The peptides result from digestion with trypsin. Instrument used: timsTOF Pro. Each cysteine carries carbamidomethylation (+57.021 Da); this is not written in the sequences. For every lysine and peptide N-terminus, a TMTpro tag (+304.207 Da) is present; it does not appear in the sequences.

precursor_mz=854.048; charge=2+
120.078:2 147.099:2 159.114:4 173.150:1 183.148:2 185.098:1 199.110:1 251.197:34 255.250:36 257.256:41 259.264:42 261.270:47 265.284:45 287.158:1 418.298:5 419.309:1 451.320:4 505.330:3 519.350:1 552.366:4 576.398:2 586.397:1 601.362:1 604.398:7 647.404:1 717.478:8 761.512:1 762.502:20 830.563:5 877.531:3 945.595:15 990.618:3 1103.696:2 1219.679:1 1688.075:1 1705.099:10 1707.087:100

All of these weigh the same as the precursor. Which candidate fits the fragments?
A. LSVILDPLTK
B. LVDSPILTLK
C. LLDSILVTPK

Answer: A

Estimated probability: 99%
Marked peaks:
b1	418.298
y1	451.320
b2	505.330
y2	552.366
a3	576.398
b3	604.398
b4	717.478
y4	762.502
b5	830.563
y5	877.531
b6	945.595
y6	990.618
y7	1103.696
precursor	1707.087